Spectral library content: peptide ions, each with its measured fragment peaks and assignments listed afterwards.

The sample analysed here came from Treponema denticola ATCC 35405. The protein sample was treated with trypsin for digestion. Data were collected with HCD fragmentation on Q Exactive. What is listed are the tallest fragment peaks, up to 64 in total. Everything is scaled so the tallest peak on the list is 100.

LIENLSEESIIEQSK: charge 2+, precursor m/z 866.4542
120.081 / 10.2%;
129.102 / 25.1% [y1-H2O];
130.086 / 8.3% [y1-NH3];
136.076 / 14.6%;
147.113 / 17.5% [y1];
173.129 / 14.9% [internal LS-CO];
183.113 / 9.2% [internal LS-H2O];
198.088 / 6.4% [internal QS-H2O];
199.072 / 10.6% [internal SE-H2O];
199.181 / 100.0% [a2];
200.140 / 10.1% [internal NL-CO];
201.123 / 17.2% [internal LS];
213.124 / 13.2%;
215.140 / 7.7% [internal IE-CO];
216.098 / 11.1% [internal QS];
216.134 / 6.8% [y2-H2O];
217.082 / 9.9% [internal SE];
226.083 / 17.0% [internal EN-H2O];
227.103 / 7.7%;
227.176 / 46.2% [b2];
228.134 / 15.2% [internal NL];
234.145 / 24.1% [y2];
241.118 / 7.5%;
243.134 / 17.4% [internal IE];
244.093 / 28.2% [internal EN];
267.243 / 7.6%;
312.155 / 9.6% [internal LSE-H2O];
328.114 / 6.9% [internal SEE-H2O];
330.167 / 8.9% [internal LSE];
339.167 / 10.4% [internal IEN-H2O];
344.196 / 13.8% [y3-H2O];
345.177 / 20.5% [y3-NH3];
346.124 / 12.8% [internal SEE];
356.220 / 10.1% [b3];
357.178 / 30.2% [internal IEN];
362.204 / 19.5% [y3];
371.197 / 6.8%;
373.209 / 8.4%;
409.170 / 6.5%;
415.145 / 10.8%;
425.240 / 17.8%;
433.155 / 7.6% [internal SEES];
441.197 / 8.8%;
456.200 / 7.1%;
459.209 / 7.0% [internal LSEE];
470.262 / 13.9% [b4];
473.236 / 23.2% [y4-H2O];
491.247 / 39.5% [y4];
510.219 / 7.9%;
528.229 / 13.0%;
538.327 / 6.4%;
546.242 / 6.4%;
583.349 / 7.0% [b5];
604.332 / 39.6% [y5];
641.315 / 7.4%;
717.420 / 9.7% [y6];
802.448 / 6.7%;
804.448 / 21.5% [y7];
933.489 / 16.3% [y8];
1062.533 / 13.3% [y9];
1149.567 / 39.1% [y10];
1262.650 / 6.8% [y11];
1376.682 / 6.8% [y12];
1505.725 / 7.1% [y13]
Confidence: very strong, 99%